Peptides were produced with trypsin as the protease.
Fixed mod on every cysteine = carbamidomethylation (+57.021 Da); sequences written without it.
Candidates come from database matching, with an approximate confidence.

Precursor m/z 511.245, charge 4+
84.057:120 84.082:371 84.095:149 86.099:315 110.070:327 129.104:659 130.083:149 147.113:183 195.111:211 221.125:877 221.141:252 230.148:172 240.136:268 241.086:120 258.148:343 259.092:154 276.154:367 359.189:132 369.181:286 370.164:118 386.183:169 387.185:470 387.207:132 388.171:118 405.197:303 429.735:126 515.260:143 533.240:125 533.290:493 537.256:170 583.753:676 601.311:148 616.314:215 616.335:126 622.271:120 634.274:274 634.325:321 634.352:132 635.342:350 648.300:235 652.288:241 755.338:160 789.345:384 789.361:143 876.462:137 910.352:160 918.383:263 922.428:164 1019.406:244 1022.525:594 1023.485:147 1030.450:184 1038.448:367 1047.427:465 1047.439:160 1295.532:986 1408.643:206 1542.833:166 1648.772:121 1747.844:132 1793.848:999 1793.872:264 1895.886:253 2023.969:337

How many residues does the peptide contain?
It contains 16 residues.

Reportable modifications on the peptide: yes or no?
No modification to report.

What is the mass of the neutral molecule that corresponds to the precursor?
Using (m/z − 1.00728) × 4, the mass is 2040.951 Da.

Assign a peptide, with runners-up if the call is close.
1. TFHQRHDDEEITKEEK (0.99)

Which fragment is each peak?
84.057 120 ?
84.082 371 imm. K-NH3
84.095 149 ?
86.099 315 imm. L/I
110.070 327 imm. H
129.104 659 ?
130.083 149 ?
147.113 183 y1
195.111 211 ?
221.125 877 a2
221.141 252 ?
230.148 172 ?
240.136 268 ?
241.086 120 ?
258.148 343 y2-H2O
259.092 154 internal-EE
276.154 367 y2
359.189 132 ?
369.181 286 ?
370.164 118 ?
386.183 169 b3
387.185 470 y3-H2O
387.207 132 ?
388.171 118 y3-NH3
405.197 303 y3
429.735 126 y7-H2O^2
515.260 143 ?
533.240 125 ?
533.290 493 y4
537.256 170 internal-QRHD
583.753 676 b9^2
601.311 148 ?
616.314 215 ?
616.335 126 y5-H2O
622.271 120 ?
634.274 274 ?
634.325 321 ?
634.352 132 y5
635.342 350 ?
648.300 235 ?
652.288 241 ?
755.338 160 b12^2
789.345 384 ?
789.361 143 ?
876.462 137 y7
910.352 160 ?
918.383 263 ?
922.428 164 b7
1019.406 244 ?
1022.525 594 ?
1023.485 147 ?
1030.450 184 ?
1038.448 367 ?
1047.427 465 ?
1047.439 160 ?
1295.532 986 b10
1408.643 206 b11
1542.833 166 ?
1648.772 121 ?
1747.844 132 ?
1793.848 999 y14
1793.872 264 ?
1895.886 253 b15
2023.969 337 ?

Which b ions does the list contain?
b3, b7, b9, b10, b11, b12 and b15.

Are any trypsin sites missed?
No cut occurred after R5 and K13, so the count is 2.

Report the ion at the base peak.
Peak at m/z 1793.848, assigned y14: the last 14 residues (HQRHDDEEITKEEK), charge 1+.